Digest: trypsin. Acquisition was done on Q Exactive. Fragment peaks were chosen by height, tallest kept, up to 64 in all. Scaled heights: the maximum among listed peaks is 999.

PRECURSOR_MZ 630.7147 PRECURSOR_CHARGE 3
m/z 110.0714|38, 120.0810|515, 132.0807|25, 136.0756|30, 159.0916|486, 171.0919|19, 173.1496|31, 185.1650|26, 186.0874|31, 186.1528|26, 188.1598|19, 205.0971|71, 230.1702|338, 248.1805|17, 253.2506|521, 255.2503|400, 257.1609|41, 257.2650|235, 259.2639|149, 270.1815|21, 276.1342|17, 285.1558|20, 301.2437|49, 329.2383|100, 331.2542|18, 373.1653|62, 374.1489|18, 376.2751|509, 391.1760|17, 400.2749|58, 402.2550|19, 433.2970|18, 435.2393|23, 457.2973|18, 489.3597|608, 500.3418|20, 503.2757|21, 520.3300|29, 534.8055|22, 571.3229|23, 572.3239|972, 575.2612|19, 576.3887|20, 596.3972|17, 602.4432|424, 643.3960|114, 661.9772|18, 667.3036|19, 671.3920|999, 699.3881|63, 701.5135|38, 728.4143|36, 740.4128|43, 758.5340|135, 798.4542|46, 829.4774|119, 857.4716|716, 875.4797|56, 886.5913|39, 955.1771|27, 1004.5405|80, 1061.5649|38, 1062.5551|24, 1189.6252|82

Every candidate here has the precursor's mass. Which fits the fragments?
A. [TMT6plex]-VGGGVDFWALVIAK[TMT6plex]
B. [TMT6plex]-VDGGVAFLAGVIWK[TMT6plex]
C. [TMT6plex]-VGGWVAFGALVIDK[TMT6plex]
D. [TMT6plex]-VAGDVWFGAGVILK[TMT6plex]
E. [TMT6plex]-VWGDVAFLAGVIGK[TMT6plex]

Answer: D ([TMT6plex]-VAGDVWFGAGVILK[TMT6plex]). Match counts for b and y ions: 2 for A, 4 for B, 2 for C, 15 for D and 6 for E.

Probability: 0.99
Fragment ions: 120.0810 imm F; 159.0916 imm W; 186.0874 int(GAG); 205.0971 int(FG); 230.1702 whole tag; 270.1815 int(GVI); 276.1342 int(FGA); 285.1558 int(GAGV); 301.2437 a1; 329.2383 b1; 376.2751 y1; 391.1760 int(WFG); 400.2749 b2; 457.2973 b3; 489.3597 y2; 572.3239 b4; 602.4432 y3; 643.3960 a5; 671.3920 b5; 701.5135 y4; 758.5340 y5; 829.4774 a6; 857.4716 b6; 886.5913 y7; 1004.5405 b7; 1061.5649 b8; 1189.6252 b10